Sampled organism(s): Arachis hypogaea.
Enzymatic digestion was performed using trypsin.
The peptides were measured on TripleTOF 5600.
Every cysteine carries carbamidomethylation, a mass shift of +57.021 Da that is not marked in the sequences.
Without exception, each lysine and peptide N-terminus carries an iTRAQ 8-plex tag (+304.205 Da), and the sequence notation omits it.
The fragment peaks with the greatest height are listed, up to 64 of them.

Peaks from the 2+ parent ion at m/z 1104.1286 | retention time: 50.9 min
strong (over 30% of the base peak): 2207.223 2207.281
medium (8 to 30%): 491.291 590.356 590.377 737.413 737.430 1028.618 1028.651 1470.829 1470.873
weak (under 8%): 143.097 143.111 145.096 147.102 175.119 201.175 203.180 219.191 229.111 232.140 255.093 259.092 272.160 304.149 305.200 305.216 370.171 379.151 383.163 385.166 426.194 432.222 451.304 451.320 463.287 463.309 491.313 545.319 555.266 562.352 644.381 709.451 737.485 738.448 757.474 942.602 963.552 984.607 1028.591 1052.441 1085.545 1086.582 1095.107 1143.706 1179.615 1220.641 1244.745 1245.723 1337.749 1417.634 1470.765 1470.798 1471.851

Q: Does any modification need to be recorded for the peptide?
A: Yes, this peptide carries deamidation on N7.

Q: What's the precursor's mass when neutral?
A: 2206.243 Da. Working: subtract the proton mass 1.00728 from the m/z, then multiply by 2.

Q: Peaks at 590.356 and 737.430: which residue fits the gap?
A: The residue mass of phenylalanine (F) is 147.068, which matches the gap of 147.074.

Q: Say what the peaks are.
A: y1 175.119 | y2 232.140 | y4 432.222 | b1 491.291 | b2 590.356 | y6 644.381 | b3 737.430 | y10 1028.618 | parent-H2O(2+) 1095.107 | b7 1179.615 | y14 1470.765

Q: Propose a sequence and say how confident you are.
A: WVFPETN(deam)TGIIVLAEGR (95%)

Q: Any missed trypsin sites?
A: Zero.